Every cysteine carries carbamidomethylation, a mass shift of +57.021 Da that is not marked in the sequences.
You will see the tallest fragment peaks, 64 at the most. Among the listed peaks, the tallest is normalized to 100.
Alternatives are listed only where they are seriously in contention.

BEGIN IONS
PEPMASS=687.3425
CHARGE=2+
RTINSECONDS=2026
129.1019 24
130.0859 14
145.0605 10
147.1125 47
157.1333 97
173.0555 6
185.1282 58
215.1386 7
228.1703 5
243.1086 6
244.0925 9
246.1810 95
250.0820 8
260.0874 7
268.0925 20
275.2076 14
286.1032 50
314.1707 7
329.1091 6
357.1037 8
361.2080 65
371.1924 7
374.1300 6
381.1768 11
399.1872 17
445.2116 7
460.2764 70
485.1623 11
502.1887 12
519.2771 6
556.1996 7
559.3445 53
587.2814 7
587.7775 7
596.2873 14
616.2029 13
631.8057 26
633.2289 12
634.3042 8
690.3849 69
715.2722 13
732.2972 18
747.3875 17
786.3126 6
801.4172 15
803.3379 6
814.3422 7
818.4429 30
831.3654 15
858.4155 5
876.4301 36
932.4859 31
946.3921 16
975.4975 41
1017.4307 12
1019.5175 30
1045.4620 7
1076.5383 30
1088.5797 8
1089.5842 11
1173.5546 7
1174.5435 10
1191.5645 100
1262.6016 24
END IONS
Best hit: (+42.01)-ENIVELDEDKK, likely
Neutral mass: 1372.670 Da
Peak identities:
y1-H2O: 129.1019
y1-NH3: 130.0859
y1: 147.1125
b2-H2O: 268.0925
y2: 275.2076
b2: 286.1032
a3: 371.1924
b3-H2O: 381.1768
b3: 399.1872
y4: 519.2771
y5: 634.3042
y6: 747.3875
y7-H2O: 858.4155
y7: 876.4301
y8: 975.4975
y9: 1088.5797

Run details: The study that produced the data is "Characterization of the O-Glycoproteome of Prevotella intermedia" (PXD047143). The sample was sourced from Prevotella intermedia ATCC 25611 = DSM 20706. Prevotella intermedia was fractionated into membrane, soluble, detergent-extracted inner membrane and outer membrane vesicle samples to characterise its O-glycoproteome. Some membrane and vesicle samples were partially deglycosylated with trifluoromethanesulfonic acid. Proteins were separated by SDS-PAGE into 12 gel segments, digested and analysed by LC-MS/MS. Conditions of this sample: strain: ATCC 25611. Peptides were produced with trypsin as the protease. Run on Orbitrap Fusion Lumos.